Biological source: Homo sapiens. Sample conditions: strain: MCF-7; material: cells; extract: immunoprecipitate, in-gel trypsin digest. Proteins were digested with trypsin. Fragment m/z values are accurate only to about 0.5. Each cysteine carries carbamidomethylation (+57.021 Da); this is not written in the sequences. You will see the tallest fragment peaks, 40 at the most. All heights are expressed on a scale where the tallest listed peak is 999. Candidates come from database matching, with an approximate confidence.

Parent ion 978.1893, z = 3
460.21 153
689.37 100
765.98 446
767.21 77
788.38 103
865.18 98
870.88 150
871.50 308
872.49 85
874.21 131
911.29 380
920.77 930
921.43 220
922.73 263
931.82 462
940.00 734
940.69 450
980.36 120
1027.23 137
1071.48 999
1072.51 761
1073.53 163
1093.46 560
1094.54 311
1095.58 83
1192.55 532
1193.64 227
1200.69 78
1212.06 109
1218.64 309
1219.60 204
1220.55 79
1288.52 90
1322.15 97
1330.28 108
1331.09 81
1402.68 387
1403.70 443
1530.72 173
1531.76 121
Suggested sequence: DSPVIVRNPDVPLPSKFPGEVGTAGEVR - fairly high, 90%
Modifications: none
Formula: C130H210N36O41
Calculated monoisotopic mass: 2931.5454 Da
Mass error: +0.2 ppm
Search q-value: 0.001
Neutral mass: 2931.546 Da
Order taken from the database: S2-D10, P12-L13, P14-K16, G19-E20, G22-A24, G25-E26, V27-R28
Fragment annotation:
- 1071.48: y11
- 920.77: y18 2+
- 1072.51: y11 13C
- 940.00: y27 3+
- 1093.46: b10
- 1192.55: b11
- 931.82: b17 2+
- 765.98: y15 2+
- 1402.68: b13
- 1094.54: b10 13C
- 1218.64: y12
- 922.73: b17-H2O 2+
- 1193.64: b11 13C
- 1219.60: y12 13C
- 1530.72: y15
- 460.21: y4
- 870.88: y17 2+
- 1531.76: y15 13C
- 980.36: b18 2+
- 1330.28: b26 2+
- 788.38: y8
- 689.37: y7
- 1200.69: y12-H2O